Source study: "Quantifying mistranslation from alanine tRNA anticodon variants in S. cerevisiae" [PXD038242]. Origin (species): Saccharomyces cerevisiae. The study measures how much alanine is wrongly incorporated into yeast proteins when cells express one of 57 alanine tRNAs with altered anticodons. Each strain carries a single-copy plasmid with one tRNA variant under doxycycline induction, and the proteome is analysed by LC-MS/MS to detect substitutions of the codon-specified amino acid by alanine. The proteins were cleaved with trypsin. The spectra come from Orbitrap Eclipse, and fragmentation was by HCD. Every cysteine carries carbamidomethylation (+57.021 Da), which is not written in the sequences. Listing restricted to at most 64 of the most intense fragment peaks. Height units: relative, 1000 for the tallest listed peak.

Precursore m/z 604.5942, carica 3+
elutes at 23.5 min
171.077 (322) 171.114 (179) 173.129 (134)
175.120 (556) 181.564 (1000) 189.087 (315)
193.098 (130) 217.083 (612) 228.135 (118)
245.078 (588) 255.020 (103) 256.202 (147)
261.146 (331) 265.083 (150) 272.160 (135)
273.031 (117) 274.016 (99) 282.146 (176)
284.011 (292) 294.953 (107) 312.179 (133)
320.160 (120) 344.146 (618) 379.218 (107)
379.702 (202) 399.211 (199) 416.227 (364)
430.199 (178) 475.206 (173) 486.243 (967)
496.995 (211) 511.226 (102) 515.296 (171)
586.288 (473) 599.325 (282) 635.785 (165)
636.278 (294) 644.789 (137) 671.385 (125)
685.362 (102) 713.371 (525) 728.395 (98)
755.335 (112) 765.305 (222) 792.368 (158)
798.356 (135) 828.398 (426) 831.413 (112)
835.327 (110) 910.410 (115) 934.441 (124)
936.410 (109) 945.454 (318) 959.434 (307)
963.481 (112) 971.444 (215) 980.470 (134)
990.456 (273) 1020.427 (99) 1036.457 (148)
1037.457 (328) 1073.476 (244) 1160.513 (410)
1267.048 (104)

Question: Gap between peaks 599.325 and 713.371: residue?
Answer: Observed 114.046, residue mass 114.043, matched to asparagine (N).

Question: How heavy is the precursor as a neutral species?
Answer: The expression (m/z − 1.00728) × 3 evaluates to 1810.761 Da.

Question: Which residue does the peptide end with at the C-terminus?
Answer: Arginine (R).

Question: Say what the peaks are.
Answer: {"y1+": 175.12, "y2+": 312.18, "y3+": 399.21, "y4+": 486.24, "y5+": 599.33, "y6+": 713.37, "y7+": 828.40, "y8+": 959.43, "y9+": 1073.48, "y10+": 1160.51, "y11++": 644.79, "y14++": 798.36, "b2+": 217.08, "y11-H2O++": 635.79, "y11-NH3++": 636.28, "b8-H2O+": 835.33, "a2+": 189.09}

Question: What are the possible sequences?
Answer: TDSGYQSNMDNISSHR
Assignment confidence: 99%

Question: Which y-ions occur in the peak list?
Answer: y1, y2, y3, y4, y5, y6, y7, y8, y9, y10, y11 and y14.

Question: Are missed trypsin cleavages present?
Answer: No.

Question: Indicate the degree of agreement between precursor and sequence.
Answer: The theoretical m/z is 604.5920, which gives an error of +3.7 ppm.